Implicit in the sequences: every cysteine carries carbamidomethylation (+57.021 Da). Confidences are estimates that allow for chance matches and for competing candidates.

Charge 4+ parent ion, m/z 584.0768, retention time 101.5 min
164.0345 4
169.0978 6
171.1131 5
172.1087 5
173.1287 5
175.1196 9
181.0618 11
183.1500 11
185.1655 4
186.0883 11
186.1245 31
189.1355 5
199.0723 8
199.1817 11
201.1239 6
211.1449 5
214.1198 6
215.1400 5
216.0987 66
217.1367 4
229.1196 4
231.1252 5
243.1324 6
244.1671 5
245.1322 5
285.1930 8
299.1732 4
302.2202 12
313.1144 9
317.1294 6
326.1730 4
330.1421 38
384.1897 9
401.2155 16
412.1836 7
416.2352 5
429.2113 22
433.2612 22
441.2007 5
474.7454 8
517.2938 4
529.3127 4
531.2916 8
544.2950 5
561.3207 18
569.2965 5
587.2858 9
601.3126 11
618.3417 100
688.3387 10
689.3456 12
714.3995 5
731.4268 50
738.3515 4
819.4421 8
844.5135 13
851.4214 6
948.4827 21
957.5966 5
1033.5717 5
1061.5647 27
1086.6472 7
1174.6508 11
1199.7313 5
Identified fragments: y1 +R 175.1196 | y5 618.3417 | y6 +I 731.4268 | y7 +I 844.5135 | y8 +I 957.5966 | y9 +E 1086.6472 | y10 +I 1199.7313 | b2 +SQ 216.0987 | b3 +N 330.1421 | b4 +V 429.2113 | y5-NH3 601.3126 | y6-NH3 714.3995 | b2-NH3 199.0723 | b3-NH3 313.1144 | b4-NH3 412.1836 | a4 401.2155 | int(PI-CO) 183.1500 | int(NV-CO) 186.1245 | int(ID-CO) 201.1239 | int(PI) 211.1449 | int(NV) 214.1198 | int(ML-CO) 217.1367 | int(ID) 229.1196 | int(ML) 245.1322 | int(PID) 326.1730 | int(PIDD) 441.2007 | int(PIDDK) 569.2965
Candidates, best first:
1. SQNVPIDDKHIEIIIAQMLR [0.99]
Modified residues: none
Calculated mass: 2332.2573 Da
Mass error: +8.9 ppm
Matched intensity: 59%
Bonds covered: 10 of 19
Protein match: DNA-directed RNA polymerase subunit beta' (rpoC, A0A1V6M1Q5)
Position in protein: 1218-1237
Protein's organism: Candidatus Brocadia
Residues whose order the peaks leave open: S1-Q2, P5-H10, A16-L19

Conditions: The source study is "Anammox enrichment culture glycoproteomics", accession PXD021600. The study covers Candidatus Kuenenia stuttgartensis and Candidatus Brocadia sapporoensis. Sample conditions: material: enrichment culture biomass. Protease for the digest: trypsin. The measurements used Q Exactive as the mass spectrometer and HCD for fragmentation.